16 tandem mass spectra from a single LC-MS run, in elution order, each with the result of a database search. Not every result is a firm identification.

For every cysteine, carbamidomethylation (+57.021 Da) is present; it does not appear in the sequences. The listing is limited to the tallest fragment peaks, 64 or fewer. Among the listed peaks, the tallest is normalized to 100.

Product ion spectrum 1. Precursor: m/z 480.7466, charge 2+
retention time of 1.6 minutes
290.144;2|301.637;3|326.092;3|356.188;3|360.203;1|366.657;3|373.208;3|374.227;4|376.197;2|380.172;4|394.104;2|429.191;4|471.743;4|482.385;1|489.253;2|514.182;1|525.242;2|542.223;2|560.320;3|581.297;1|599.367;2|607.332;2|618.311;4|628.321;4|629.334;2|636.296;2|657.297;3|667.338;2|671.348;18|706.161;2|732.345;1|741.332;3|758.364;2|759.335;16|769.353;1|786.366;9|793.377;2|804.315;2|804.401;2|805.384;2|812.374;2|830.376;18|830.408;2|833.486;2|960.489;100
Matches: no peptide assigned
Precursor neutral mass: 959.479 Da

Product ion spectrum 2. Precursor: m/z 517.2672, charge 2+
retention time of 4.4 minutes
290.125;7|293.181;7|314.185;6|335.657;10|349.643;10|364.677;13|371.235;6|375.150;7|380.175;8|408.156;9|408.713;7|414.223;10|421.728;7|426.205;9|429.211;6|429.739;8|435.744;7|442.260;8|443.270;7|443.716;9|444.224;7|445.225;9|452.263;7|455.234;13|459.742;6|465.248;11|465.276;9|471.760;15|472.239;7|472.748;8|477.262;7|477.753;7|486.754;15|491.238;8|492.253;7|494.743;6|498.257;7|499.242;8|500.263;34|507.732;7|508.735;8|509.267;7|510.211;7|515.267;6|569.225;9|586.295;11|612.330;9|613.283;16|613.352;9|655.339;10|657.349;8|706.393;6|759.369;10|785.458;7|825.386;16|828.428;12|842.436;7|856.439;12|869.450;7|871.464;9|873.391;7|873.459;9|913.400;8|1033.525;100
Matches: not identified
Precursor neutral mass: 1032.520 Da

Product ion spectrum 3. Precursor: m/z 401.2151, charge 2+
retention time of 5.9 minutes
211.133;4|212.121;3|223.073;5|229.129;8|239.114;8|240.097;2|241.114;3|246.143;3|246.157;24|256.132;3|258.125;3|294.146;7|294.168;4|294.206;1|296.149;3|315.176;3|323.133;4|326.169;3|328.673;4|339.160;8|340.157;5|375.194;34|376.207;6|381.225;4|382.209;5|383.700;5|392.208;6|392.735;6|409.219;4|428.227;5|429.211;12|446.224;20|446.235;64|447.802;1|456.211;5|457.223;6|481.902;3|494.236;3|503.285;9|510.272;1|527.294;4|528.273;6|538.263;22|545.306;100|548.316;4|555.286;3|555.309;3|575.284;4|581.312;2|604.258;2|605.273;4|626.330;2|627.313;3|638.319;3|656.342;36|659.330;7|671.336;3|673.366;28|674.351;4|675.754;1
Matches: {"QQVAEAR": 0.99}
Chemical formula: C32H56N12O12
Intensity explained: 68%
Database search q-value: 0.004
Precursor neutral mass: 800.416 Da
Residues whose order the peaks leave open: none
What each peak is: 246.157 (y2) | 375.194 (y3) | 446.235 (y4) | 545.306 (y5) | 673.366 (y6) | 627.313 (b6) | 428.227 (y4-H2O) | 429.211 (y4-NH3) | 527.294 (y5-H2O) | 528.273 (y5-NH3) | 656.342 (y6-NH3) | 328.673 (y6-NH3++) | 239.114 (b2-H2O) | 240.097 (b2-NH3) | 409.219 (b4-H2O) | 538.263 (b5-H2O) | 229.129 (a2) | 392.208 (precursor-H2O++)

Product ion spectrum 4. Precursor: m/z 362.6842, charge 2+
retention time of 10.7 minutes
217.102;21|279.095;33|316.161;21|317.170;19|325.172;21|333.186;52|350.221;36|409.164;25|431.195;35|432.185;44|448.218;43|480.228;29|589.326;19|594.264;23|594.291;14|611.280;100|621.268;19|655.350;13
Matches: no confident match
Precursor neutral mass: 723.354 Da

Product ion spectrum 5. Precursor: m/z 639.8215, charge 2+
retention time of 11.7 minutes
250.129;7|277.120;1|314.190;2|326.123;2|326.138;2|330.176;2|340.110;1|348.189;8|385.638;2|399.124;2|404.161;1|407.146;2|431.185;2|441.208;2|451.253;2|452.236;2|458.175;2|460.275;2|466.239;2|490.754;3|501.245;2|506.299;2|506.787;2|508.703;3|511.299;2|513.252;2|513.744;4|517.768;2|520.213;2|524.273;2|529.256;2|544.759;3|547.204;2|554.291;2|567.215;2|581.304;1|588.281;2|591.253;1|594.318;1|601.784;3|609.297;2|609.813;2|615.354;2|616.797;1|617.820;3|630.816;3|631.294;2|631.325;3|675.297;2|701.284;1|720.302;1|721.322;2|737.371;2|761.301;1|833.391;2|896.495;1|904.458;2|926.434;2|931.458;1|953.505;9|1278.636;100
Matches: unassigned
Precursor neutral mass: 1277.628 Da

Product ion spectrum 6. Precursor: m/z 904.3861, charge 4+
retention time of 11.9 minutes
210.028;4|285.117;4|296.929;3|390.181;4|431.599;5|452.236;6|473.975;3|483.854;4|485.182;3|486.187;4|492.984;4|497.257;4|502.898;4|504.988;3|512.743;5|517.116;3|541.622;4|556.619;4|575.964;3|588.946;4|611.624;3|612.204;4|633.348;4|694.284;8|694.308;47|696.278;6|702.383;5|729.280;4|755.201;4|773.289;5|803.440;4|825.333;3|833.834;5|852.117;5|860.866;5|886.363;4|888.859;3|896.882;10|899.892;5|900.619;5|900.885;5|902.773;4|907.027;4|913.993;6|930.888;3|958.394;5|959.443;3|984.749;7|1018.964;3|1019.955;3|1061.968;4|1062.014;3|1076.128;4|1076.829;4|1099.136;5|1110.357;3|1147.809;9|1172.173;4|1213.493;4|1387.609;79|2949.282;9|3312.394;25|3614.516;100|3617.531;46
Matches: {"SSQSNYGQHGSGSSQSSGYGQHGSSSGQTTGFGQHR": 0.60, "anything else": 0.40}
Precursor neutral mass: 3613.515 Da
What each peak is: 497.257 (y4) | 1061.968 (y21++) | 3312.394 (y33) | 860.866 (y34++++) | 833.834 (b17++) | 285.117 (b3-H2O) | 486.187 (b5-H2O) | 825.333 (b17-NH3++) | 899.892 (precursor-H2O++++) | 3614.516 (precursor)

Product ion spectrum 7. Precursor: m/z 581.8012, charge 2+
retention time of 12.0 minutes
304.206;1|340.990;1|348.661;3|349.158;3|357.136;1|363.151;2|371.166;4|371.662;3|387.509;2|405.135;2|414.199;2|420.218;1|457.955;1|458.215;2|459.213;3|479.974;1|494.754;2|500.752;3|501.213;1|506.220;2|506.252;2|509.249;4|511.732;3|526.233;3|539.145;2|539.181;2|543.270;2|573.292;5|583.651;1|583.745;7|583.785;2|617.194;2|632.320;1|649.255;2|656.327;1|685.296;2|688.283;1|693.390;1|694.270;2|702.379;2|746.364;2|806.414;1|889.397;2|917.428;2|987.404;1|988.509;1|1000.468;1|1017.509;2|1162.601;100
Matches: {"AREGAFGGNGVK": 0.65, "anything else": 0.35}
Precursor neutral mass: 1161.588 Da
What each peak is: 806.414 (y9) | 632.320 (b6) | 746.364 (b8) | 917.428 (b10) | 459.213 (b10++) | 573.292 (precursor-NH3++) | 1162.601 (precursor)

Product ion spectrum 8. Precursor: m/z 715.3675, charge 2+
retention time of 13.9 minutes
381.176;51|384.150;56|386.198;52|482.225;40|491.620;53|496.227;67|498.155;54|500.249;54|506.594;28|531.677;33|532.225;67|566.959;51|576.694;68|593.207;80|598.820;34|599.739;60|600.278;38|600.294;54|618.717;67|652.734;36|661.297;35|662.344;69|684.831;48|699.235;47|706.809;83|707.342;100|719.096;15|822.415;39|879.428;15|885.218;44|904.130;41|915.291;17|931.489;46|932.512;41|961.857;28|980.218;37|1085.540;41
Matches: unknown
Precursor neutral mass: 1428.720 Da

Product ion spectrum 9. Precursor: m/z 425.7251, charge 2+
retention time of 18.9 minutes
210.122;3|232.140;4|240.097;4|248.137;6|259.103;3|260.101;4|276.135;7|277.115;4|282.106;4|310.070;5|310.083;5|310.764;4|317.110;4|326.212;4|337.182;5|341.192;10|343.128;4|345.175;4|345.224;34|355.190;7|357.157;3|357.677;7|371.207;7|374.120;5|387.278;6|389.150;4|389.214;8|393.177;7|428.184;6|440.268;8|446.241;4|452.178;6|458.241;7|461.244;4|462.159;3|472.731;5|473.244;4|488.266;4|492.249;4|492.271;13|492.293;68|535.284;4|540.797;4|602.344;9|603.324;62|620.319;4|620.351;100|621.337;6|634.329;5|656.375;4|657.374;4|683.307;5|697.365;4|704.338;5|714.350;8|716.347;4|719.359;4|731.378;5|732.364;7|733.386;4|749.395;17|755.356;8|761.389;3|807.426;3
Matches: {"TEQFIGR": 0.95}
Chemical formula: C37H59N11O12
Intensity explained: 53%
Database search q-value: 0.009
Precursor neutral mass: 849.436 Da
Residues whose order the peaks leave open: G6-R7
What each peak is: 232.140 (y2) | 345.224 (y3) | 492.293 (y4) | 620.351 (y5) | 749.395 (y6) | 603.324 (y5-NH3) | 731.378 (y6-H2O) | 732.364 (y6-NH3) | 248.137 (internal QF-CO) | 276.135 (internal QF) | 446.241 (internal QFIG)

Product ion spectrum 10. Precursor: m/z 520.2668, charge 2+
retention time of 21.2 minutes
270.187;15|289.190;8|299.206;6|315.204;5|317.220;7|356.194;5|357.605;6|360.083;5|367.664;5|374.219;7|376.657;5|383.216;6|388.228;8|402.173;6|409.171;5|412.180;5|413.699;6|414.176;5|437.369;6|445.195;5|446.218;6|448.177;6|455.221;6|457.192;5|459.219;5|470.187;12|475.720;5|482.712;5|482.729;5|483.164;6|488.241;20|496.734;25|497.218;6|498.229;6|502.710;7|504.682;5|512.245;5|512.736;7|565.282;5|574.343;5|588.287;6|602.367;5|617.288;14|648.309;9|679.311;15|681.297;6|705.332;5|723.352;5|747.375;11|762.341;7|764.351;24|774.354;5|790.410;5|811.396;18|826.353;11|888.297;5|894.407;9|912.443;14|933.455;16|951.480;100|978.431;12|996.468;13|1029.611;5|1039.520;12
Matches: unidentified
Precursor neutral mass: 1038.519 Da

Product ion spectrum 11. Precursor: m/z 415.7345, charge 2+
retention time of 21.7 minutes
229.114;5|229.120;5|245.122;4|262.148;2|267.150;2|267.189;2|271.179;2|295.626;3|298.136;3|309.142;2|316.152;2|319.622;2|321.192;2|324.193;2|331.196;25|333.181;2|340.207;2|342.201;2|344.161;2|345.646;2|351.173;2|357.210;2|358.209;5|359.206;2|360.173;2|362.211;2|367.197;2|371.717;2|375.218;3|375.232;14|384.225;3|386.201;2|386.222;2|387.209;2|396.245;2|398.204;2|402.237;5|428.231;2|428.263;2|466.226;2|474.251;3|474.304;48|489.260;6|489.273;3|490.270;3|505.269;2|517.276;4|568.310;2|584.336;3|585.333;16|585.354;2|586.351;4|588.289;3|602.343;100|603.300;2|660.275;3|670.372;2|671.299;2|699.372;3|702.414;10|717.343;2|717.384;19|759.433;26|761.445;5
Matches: {"LDLSAPSK": 0.85, "anything else": 0.15}
Chemical formula: C36H63N9O13
Intensity explained: 46%
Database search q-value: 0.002
Precursor neutral mass: 829.454 Da
Residues whose order the peaks leave open: P6-K8
What each peak is: 331.196 (y3) | 402.237 (y4) | 489.273 (y5) | 602.343 (y6) | 717.384 (y7) | 229.120 (b2) | 342.201 (b3) | 384.225 (y4-H2O) | 584.336 (y6-H2O) | 585.333 (y6-NH3) | 699.372 (y7-H2O) | 324.193 (b3-H2O) | 316.152 (internal DLS)

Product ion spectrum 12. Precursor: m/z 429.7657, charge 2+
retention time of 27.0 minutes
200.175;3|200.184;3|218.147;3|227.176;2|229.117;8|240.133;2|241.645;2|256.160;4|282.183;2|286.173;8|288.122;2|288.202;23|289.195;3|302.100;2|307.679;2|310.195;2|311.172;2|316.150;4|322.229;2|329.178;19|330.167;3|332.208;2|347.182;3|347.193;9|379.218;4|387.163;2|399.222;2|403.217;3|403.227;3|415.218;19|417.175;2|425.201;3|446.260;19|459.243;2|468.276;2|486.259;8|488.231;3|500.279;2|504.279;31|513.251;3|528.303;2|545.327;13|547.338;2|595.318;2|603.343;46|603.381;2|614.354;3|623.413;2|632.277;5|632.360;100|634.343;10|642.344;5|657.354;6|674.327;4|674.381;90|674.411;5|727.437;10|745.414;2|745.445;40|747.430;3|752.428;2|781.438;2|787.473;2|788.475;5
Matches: {"LLSVVEAK": 0.98}
Chemical formula: C39H71N9O12
Intensity explained: 42%
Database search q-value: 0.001
Precursor neutral mass: 857.517 Da
Residues whose order the peaks leave open: A7-K8
What each peak is: 218.147 (y2) | 347.193 (y3) | 446.260 (y4) | 545.327 (y5) | 632.360 (y6) | 745.445 (y7) | 227.176 (b2) | 329.178 (y3-H2O) | 330.167 (y3-NH3) | 528.303 (y5-NH3) | 614.354 (y6-H2O) | 307.679 (y6-H2O++) | 727.437 (y7-H2O) | 399.222 (internal VVEA) | 415.218 (internal SVVE)

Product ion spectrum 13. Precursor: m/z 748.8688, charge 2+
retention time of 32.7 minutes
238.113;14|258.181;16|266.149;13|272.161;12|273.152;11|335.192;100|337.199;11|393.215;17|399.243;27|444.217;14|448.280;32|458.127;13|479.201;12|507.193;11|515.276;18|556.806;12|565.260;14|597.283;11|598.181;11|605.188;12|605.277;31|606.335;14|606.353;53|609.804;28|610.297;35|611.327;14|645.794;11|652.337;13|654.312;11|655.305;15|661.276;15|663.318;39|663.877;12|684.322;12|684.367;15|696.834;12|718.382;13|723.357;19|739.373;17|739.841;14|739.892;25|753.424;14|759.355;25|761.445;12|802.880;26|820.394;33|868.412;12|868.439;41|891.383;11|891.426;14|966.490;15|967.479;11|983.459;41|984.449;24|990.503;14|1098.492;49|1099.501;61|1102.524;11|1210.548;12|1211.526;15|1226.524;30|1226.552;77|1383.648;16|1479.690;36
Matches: {"LGVQDDDFGTISTK selected as M+1": 0.90}
Chemical formula: C64H102N16O25
Intensity explained: 42%
Precursor neutral mass: 1495.723 Da (M+1 peak)
Residues whose order the peaks leave open: L1-G2, G9-T10, S12-K14
What each peak is: 335.192 (y3) | 448.280 (y4) | 606.353 (y6) | 753.424 (y7) | 868.439 (y8) | 983.459 (y9) | 1098.492 (y10) | 1226.552 (y11) | 663.318 (y12++) | 605.277 (y11-NH3++) | 654.312 (y12-H2O++) | 739.373 (precursor-H2O++) | 739.841 (precursor-NH3++) | 272.161 (internal GTI) | 1099.501 (y10 M+1)
Probable co-eluting peptide: DYPMVAPNYAEAR (2+, m/z 748.85): 507.193 (b4) | 820.394 (y7) | 891.426 (y8) | 990.503 (y9)

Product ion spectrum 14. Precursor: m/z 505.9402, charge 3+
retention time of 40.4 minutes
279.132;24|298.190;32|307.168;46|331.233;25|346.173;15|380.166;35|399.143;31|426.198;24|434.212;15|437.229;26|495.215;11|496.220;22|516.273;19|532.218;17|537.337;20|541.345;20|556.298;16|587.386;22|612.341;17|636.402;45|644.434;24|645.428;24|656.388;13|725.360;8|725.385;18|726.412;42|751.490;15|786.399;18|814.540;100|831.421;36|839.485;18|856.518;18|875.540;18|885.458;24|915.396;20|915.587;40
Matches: unknown
Precursor neutral mass: 1514.799 Da

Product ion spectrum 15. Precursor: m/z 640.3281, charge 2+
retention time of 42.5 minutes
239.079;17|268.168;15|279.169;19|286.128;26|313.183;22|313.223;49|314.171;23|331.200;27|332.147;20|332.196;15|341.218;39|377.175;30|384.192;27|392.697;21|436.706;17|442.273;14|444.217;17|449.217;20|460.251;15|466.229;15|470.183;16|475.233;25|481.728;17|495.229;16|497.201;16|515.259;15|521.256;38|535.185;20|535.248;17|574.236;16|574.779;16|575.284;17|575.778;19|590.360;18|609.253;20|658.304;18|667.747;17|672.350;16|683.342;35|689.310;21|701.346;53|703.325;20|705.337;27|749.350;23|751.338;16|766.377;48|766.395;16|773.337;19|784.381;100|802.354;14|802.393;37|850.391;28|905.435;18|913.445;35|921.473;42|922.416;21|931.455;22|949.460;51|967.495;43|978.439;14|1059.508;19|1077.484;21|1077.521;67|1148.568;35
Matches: none found
Precursor neutral mass: 1278.642 Da

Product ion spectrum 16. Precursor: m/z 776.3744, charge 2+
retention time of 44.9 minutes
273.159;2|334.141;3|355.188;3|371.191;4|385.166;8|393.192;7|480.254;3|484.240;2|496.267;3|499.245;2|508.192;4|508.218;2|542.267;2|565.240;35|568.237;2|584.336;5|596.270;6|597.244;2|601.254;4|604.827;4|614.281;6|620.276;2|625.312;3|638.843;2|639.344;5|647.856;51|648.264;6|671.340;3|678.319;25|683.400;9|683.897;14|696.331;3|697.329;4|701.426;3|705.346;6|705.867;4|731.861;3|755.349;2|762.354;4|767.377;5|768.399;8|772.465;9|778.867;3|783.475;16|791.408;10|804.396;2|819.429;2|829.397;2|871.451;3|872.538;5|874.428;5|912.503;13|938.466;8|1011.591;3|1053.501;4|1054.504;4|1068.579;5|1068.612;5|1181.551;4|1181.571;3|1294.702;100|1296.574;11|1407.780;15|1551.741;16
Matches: no confident match
Precursor neutral mass: 1550.734 Da

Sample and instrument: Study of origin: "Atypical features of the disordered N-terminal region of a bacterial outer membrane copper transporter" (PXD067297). The sample derives from Caulobacter vibrioides NA1000. The sample: strain: NA1000; medium: PYE. Cleavage enzyme: trypsin. The peptides were measured on timsTOF Pro.